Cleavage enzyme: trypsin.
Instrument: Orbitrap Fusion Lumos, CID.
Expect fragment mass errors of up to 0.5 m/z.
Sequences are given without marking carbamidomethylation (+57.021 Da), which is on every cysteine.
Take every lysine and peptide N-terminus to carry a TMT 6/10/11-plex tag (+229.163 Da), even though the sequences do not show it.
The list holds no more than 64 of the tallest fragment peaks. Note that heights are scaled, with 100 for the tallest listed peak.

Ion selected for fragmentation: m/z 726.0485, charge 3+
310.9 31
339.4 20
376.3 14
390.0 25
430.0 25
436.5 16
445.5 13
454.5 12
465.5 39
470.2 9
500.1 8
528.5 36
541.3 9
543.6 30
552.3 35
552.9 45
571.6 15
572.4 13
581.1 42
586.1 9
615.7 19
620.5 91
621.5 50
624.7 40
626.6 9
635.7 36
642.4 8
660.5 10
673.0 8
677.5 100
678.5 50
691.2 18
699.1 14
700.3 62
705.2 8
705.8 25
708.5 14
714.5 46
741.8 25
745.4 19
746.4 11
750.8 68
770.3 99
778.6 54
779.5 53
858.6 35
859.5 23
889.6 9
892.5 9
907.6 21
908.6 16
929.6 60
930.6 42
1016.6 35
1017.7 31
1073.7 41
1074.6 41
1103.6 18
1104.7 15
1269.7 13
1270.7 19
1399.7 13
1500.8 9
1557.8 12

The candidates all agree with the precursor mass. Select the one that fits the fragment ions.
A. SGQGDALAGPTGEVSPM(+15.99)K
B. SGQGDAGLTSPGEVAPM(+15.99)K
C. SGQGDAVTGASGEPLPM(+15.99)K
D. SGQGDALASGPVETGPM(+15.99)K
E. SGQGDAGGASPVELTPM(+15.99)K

(D)

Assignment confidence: 0.99
Ions assigned: {"376.3": "y1", "620.5": "y3", "310.9": "y3 2+", "677.5": "y4", "339.4": "y4 2+", "778.6": "y5", "390.0": "y5 2+", "907.6": "y6", "454.5": "y6 2+", "1103.6": "y8", "581.1": "y9 2+", "624.7": "y10 2+", "745.4": "b6", "858.6": "b7", "430.0": "b7 2+", "929.6": "b8", "1016.6": "b9", "1073.7": "b10", "586.1": "b11 2+", "1269.7": "b12", "635.7": "b12 2+", "700.3": "b13 2+", "750.8": "b14 2+", "889.6": "y6-H2O", "541.3": "b4-H2O", "500.1": "b9-H2O 2+", "528.5": "b10-H2O 2+", "626.6": "b12-H2O 2+", "691.2": "b13-H2O 2+", "678.5": "y4 isotope", "746.4": "b6 isotope", "859.5": "b7 isotope", "1104.7": "y8 isotope"}